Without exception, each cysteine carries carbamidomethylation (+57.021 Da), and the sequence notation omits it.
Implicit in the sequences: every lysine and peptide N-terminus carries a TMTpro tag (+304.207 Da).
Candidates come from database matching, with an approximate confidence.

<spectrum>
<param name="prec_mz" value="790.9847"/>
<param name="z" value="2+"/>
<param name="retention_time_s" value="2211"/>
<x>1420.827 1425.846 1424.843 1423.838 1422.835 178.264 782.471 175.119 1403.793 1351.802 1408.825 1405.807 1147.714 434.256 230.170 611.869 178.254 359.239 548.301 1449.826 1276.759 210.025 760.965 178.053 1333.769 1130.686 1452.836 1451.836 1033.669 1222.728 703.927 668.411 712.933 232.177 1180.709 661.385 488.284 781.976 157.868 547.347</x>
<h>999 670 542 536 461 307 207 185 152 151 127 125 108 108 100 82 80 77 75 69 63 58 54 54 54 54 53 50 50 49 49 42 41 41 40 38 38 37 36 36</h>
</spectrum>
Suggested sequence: ENLKEIAR (confidence 99%)
Molecular formula: C57[13C]14H123N15[15N]4O20
Bonds covered: 7 of 7
Protein match: Methylmalonate-semialdehyde/malonate-semialdehyde dehydrogenase [acylating], mitochondrial (Aldh6a1, Q9EQ20)
Residues: 114-121
Protein's organism: Mus musculus
Observed mass: 1579.955 Da
Explained peaks: [(175.119, "y(1)"), (359.239, "y(3)"), (434.256, "b(1)"), (488.284, "y(4)"), (547.347, "b(4)++"), (548.301, "b(2)"), (611.869, "b(5)++"), (661.385, "b(3)"), (668.411, "b(6)++"), (703.927, "b(7)++"), (781.976, "p-H2O++"), (782.471, "p-NH3++"), (1033.669, "y(6)"), (1130.686, "y(7)-NH3"), (1147.714, "y(7)"), (1222.728, "b(5)")]

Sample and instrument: The specimen is from Mus musculus. The sample: material: heart. The protease here was trypsin. Note that the data were acquired on Orbitrap Fusion Lumos with HCD fragmentation.